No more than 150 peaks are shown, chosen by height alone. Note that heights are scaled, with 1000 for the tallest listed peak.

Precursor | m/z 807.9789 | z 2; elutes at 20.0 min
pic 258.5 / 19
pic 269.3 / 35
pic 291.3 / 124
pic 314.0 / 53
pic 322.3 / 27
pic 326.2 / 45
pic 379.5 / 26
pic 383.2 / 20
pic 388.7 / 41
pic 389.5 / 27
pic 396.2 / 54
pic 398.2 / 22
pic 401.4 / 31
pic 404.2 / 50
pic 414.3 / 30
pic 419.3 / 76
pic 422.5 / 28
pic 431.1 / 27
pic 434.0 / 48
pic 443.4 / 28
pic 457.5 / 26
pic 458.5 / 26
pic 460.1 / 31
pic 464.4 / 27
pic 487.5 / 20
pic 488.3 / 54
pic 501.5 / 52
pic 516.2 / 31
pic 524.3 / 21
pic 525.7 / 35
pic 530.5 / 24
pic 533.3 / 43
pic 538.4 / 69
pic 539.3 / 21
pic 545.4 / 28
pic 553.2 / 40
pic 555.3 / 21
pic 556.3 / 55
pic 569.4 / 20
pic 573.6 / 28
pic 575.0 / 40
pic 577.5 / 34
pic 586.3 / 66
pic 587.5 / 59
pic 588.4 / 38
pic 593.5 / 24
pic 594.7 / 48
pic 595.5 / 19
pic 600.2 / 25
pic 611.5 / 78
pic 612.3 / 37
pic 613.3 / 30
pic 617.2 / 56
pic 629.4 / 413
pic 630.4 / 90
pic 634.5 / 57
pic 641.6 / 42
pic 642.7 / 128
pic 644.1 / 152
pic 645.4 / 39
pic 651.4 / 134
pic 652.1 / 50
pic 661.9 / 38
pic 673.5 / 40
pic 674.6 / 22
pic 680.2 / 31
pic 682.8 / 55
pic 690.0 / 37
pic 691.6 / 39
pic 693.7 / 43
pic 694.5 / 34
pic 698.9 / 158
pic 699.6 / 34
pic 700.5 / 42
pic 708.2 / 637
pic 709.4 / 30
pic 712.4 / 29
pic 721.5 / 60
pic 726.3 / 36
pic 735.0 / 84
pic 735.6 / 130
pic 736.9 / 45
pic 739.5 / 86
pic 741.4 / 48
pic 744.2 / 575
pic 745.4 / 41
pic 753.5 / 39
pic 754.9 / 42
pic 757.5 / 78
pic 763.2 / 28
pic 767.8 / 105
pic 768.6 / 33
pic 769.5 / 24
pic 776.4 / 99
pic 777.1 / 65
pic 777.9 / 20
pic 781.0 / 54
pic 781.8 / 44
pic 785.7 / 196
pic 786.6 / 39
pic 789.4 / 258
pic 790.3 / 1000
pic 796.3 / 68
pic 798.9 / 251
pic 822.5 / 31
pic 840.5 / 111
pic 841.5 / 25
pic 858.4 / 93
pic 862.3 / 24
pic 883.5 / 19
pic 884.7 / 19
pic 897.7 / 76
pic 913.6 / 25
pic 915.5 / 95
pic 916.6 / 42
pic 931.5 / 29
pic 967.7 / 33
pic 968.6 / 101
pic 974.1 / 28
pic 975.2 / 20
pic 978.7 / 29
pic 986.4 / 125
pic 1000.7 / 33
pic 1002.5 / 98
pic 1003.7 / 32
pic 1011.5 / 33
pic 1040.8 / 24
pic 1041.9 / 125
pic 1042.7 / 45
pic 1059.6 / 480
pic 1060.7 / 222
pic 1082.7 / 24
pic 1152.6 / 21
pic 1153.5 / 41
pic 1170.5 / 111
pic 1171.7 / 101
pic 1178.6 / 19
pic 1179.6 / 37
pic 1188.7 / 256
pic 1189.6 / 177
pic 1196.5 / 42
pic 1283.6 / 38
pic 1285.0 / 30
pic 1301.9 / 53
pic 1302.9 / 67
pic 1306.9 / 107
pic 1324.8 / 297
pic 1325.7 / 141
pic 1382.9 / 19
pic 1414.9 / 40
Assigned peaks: y3 +GSK = 291.3; y4 +K = 419.3; y6 +PI = 629.4; y9 +GTK = 915.5; y10 +S = 1002.5; y11 +G = 1059.6; y12 +E = 1188.7; y13^2+ +I = 651.4; y14 +L = 1414.9; y14^2+ = 708.2; b5 = 556.3; b7 +GS = 700.5; b10 +GTK = 986.4; b13 +PIK = 1324.8; b15^2+ +GS = 735.0; y9-H2O = 897.7; y14-H2O^2+ = 698.9; b5-H2O = 538.4; b6-H2O = 595.5; b10-H2O = 968.6; b12-H2O = 1178.6; b12-NH3 = 1179.6; b13-H2O = 1306.9; b8-H2O or y7-H2O = 739.5; b9-H2O or y8-H2O = 840.5; b9 or y8 = 858.4; precursor-H2O^2+ = 798.9; b5-H2O M+1 = 539.3; y6 M+1 = 630.4; y9 M+1 = 916.6; y10 M+1 = 1003.7; y11 M+1 = 1060.7; y12 M+1 = 1189.6; b13 M+1 = 1325.7
Peptide: TVLIEGSGTKPIKGSK [99%]
Monoisotopic mass: 1613.9352 Da | Share of listed intensity explained: 41% | Bonds covered: 10 of 15 | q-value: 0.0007 | Protein: peptidylprolyl isomerase (Tb10.61.0180, Q387Q5) | Protein positions: 39-54 | Organism: Trypanosoma brucei | Residues whose order the peaks leave open: T1-V2, G8-K10, P11-I12, G14-S15

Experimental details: The sample was prepared from Trypanosoma brucei. Cell lysate passed over TbUMSBP2 affinity column; high-salt eluates separated by SDS-PAGE, bands excised and trypsin-digested; peptides analysed by LC-MS/MS on LTQ Orbitrap. Sample details: material: cell lysate; treatment: affinity pull-down with TbUMSBP2 bait; extract: high-salt eluate, SDS-PAGE gel band, tryptic digest. Enzyme used for proteolysis: trypsin. Tandem mass spectra were obtained on LTQ Orbitrap by means of CID fragmentation. Fragments were measured at unit resolution, so match them within 0.5 m/z.